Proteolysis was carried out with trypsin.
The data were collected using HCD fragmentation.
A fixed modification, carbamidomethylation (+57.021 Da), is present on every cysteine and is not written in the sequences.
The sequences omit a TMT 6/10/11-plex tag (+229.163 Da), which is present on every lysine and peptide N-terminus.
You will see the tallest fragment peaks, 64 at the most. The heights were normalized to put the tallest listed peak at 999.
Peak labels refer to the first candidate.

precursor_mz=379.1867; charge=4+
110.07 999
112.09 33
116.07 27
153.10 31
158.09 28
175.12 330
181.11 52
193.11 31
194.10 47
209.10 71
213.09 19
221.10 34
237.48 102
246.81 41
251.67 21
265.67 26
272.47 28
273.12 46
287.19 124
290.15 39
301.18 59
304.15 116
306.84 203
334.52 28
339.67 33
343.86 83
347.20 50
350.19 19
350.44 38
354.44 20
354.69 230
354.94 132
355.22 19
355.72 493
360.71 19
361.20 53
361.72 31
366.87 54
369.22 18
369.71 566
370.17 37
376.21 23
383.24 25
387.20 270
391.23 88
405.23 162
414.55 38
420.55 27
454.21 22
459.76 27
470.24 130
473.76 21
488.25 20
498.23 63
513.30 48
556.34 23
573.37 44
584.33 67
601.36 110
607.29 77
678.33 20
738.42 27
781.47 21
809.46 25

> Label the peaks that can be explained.
- 175.12: y1+
- 290.15: y2+
- 387.20: y3+
- 194.10: y3++
- 265.67: b3++
- 601.36: b4+
- 301.18: b4++
- 738.42: b5+
- 369.71: b5++
- 246.81: b5+++
- 809.46: b6+
- 405.23: b6++
- 473.76: b7++
- 158.09: y1-NH3+
- 273.12: y2-NH3+
- 370.17: y3-NH3+
- 470.24: y4-H3PO4+
- 607.29: y5-H3PO4+
- 304.15: y5-H3PO4++
- 678.33: y6-H3PO4+
- 339.67: y6-H3PO4++
- 513.30: b3-NH3+
- 584.33: b4-NH3+
- 360.71: b5-H2O++
- 361.20: b5-NH3++
- 573.37: a4+
- 781.47: a6+
- 354.69: p-H3PO4++++
- 181.11: int. AH-CO
- 209.10: int. AH
- 213.09: int. PD
- 110.07: immonium H
- 112.09: immonium R-NH3
- 354.94: p-H3PO4++++ M+1

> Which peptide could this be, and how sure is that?
RGSAHAHT[Phospho]PDR (confident, 99%)

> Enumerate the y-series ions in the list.
y1, y2 and y3.

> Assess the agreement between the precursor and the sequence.
Error in ppm: +1.8 (calculated m/z 379.1860).

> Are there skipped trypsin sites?
Number missed: 1, directly after R1.